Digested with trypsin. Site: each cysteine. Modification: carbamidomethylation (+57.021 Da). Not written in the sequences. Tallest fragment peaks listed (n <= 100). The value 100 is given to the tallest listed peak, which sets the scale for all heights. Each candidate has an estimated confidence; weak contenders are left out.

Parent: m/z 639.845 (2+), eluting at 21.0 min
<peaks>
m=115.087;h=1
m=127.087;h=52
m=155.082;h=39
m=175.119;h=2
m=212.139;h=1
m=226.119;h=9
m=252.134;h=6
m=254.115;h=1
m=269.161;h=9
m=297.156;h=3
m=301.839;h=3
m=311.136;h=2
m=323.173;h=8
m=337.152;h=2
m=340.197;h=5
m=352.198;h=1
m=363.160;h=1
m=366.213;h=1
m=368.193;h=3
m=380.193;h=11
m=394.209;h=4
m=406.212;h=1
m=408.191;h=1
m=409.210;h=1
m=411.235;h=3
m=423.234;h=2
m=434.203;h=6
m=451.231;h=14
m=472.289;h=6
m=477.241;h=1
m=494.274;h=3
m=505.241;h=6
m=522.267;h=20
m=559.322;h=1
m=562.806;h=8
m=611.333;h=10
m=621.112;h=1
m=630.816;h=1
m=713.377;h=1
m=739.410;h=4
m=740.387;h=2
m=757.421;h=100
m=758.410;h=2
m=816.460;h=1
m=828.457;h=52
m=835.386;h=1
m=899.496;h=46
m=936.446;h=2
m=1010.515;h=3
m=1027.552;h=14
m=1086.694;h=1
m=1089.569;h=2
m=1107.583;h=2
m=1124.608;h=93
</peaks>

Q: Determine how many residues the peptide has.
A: It has 13 residues.

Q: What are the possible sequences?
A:
  GPPQAAPTSPVTR: 99%

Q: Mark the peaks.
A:
127.087  a2
155.082  b2
175.119  y1
226.119  internal PQ
252.134  b3
297.156  internal PQA
323.173  internal PPQ
352.198  a4
368.193  internal PQAA
380.193  b4
394.209  internal PPQA
423.234  a5
434.203  b5-NH3
451.231  b5
472.289  y4
494.274  a6
505.241  b6-NH3
522.267  b6
559.322  y5
562.806  y11++
611.333  y12++
739.410  y7-H2O
740.387  y7-NH3
757.421  y7
828.457  y8
899.496  y9
1027.552  y10
1107.583  y11-NH3
1124.608  y11

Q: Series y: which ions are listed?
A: y1, y4, y5, y7, y8, y9, y10, y11 and y12.